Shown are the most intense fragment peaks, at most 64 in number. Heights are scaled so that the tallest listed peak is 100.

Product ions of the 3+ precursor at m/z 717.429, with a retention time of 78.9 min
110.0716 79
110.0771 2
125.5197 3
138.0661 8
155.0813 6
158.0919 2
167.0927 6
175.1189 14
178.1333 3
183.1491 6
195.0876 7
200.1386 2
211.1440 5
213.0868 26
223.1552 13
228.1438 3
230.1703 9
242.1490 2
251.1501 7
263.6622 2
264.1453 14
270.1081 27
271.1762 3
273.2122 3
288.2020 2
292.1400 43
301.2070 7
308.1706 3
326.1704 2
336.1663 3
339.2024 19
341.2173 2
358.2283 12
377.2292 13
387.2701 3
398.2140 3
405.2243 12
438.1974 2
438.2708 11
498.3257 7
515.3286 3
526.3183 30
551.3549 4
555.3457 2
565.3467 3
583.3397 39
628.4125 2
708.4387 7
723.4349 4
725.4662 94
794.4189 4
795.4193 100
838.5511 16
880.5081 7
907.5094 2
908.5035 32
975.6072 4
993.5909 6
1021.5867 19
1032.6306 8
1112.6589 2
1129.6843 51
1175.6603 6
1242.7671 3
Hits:
* (+229.16)-AGPAGPDLLPGHIPIQVIR (99%)
Formula: C96[13C]4H165N26[15N]O25
Calculated mass: 2149.2574 Da
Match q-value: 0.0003
Protein match: BAG cochaperone 3 (BAG3, G1T1S7)
Species: Oryctolagus cuniculus
Precursor neutral mass: 2149.265 Da
Fragment ions:
ion	m/z
imm. H	110.0716
internal GP	155.0813
y1-NH3	158.0919
internal GH-CO	167.0927
y1	175.1189
internal LP-CO	183.1491
internal GH	195.0876
internal LP	211.1440
internal PD	213.0868
internal HI-CO	223.1552
intact tag	230.1703
internal IQ	242.1490
internal HI	251.1501
internal GPD	270.1081
y2-NH3	271.1762
a1	273.2122
y2	288.2020
internal PGH	292.1400
b1	301.2070
internal GHI	308.1706
internal PDL	326.1704
internal PIQ	339.2024
internal IQV	341.2173
b2	358.2283
y3	387.2701
internal LPGH	405.2243
internal PAGPD	438.1974
internal PIQV	438.2708
a4	498.3257
y4	515.3286
b4	526.3183
internal PIQVI	551.3549
a5	555.3457
y10++	565.3467
b5	583.3397
y5	628.4125
y6-NH3	708.4387
y6	725.4662
b7	795.4193
y7	838.5511
a8	880.5081
b8	908.5035
y8	975.6072
a9	993.5909
b9	1021.5867
y9	1032.6306
y10-NH3	1112.6589
y10	1129.6843
b11	1175.6603
y11	1242.7671

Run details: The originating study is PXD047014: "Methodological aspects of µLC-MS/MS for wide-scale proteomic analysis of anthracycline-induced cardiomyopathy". Organism of origin: Oryctolagus cuniculus. Sample conditions: strain: New Zealand White; material: left ventricular myocardium; tmt channels: daunorubicin-treated and saline control, 3 animals each. Peptides were generated by digestion with trypsin. Note that the data were acquired on Q Exactive with HCD fragmentation.